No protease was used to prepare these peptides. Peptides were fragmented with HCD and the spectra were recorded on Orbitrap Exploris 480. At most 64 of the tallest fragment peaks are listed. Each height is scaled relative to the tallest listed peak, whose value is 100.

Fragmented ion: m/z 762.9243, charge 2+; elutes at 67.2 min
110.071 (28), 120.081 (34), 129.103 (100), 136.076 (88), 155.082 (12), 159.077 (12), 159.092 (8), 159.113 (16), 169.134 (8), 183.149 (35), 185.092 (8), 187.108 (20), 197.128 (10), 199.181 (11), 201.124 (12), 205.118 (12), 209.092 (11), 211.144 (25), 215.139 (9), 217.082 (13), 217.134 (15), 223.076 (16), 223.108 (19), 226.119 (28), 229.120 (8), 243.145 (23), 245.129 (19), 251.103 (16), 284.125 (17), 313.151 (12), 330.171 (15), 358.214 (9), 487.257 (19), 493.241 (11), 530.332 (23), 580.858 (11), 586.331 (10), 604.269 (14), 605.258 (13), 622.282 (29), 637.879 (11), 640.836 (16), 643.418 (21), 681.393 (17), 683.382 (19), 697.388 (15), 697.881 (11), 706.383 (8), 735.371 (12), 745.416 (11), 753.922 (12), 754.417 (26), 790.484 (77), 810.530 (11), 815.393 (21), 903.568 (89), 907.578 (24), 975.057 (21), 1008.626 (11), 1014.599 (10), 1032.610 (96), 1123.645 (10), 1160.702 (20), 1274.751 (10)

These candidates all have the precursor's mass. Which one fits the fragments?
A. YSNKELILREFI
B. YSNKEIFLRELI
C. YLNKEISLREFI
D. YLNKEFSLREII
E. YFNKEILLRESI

It's B: YSNKEIFLRELI.

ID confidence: secure, 99%
Matched peaks: 120.081 (immonium F); 136.076 (immonium Y); 223.108 (a2); 243.145 (internal-NK); 251.103 (b2); 493.241 (b4); 530.332 (y4); 580.858 (y9++); 604.269 (b5-H2O); 605.258 (b5-NH3); 622.282 (b5); 637.879 (y10++); 640.836 (b10++); 643.418 (y5); 681.393 (y11++); 697.388 (b11++); 735.371 (b6); 753.922 (prec-H2O++); 754.417 (prec-NH3++); 790.484 (y6); 903.568 (y7); 1014.599 (y8-H2O); 1032.610 (y8); 1160.702 (y9); 1274.751 (y10)